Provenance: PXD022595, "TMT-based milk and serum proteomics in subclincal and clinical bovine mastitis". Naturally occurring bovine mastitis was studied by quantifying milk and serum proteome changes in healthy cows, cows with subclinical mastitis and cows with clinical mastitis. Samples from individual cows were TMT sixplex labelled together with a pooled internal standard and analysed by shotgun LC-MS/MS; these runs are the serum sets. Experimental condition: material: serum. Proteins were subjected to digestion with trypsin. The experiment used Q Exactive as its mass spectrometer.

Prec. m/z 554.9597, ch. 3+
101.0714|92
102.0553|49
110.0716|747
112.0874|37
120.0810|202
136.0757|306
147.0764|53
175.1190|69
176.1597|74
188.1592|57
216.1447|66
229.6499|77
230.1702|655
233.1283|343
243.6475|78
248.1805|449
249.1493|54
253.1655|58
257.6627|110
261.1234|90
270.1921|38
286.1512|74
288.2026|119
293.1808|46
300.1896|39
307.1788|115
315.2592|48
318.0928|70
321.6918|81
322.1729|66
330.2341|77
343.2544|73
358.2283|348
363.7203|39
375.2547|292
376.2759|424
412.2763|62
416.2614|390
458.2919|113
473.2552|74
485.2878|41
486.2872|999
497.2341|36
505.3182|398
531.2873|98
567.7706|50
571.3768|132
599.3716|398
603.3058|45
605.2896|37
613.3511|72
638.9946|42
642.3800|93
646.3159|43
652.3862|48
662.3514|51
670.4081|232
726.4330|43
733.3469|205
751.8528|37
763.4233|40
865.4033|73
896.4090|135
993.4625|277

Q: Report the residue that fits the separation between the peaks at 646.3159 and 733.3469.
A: The separation is 87.0310, consistent with serine (S) at residue mass 87.0320.

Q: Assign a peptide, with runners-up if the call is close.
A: [+229.1629]-QQLAPYSDDLRQ
Certainty: near certain, 99%

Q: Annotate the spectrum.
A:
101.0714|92 imm Q
102.0553|49 ?
110.0716|747 ?
112.0874|37 imm R-NH3
120.0810|202 ?
136.0757|306 imm Y
147.0764|53 y1
175.1190|69 ?
176.1597|74 ?
188.1592|57 ?
216.1447|66 ?
229.6499|77 ?
230.1702|655 tag ion
233.1283|343 internal-PY-CO
243.6475|78 ?
248.1805|449 ?
249.1493|54 ?
253.1655|58 ?
257.6627|110 ?
261.1234|90 internal-PY
270.1921|38 internal-LR
286.1512|74 y2-NH3
288.2026|119 ?
293.1808|46 ?
300.1896|39 ?
307.1788|115 ?
315.2592|48 ?
318.0928|70 internal-SDD
321.6918|81 ?
322.1729|66 ?
330.2341|77 a1
343.2544|73 ?
358.2283|348 b1
363.7203|39 ?
375.2547|292 ?
376.2759|424 ?
412.2763|62 ?
416.2614|390 y3
458.2919|113 a2
473.2552|74 ?
485.2878|41 ?
486.2872|999 b2
497.2341|36 y8 2+
505.3182|398 ?
531.2873|98 y4
567.7706|50 ?
571.3768|132 a3
599.3716|398 b3
603.3058|45 ?
605.2896|37 ?
613.3511|72 ?
638.9946|42 ?
642.3800|93 ?
646.3159|43 y5
652.3862|48 ?
662.3514|51 ?
670.4081|232 b4
726.4330|43 ?
733.3469|205 y6
751.8528|37 ?
763.4233|40 ?
865.4033|73 ?
896.4090|135 y7
993.4625|277 y8

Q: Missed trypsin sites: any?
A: 1, after R11.

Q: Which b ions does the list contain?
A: b1, b2, b3 and b4.

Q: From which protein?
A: Apolipoprotein A-I (APOA1, P15497), residues 184 to 195.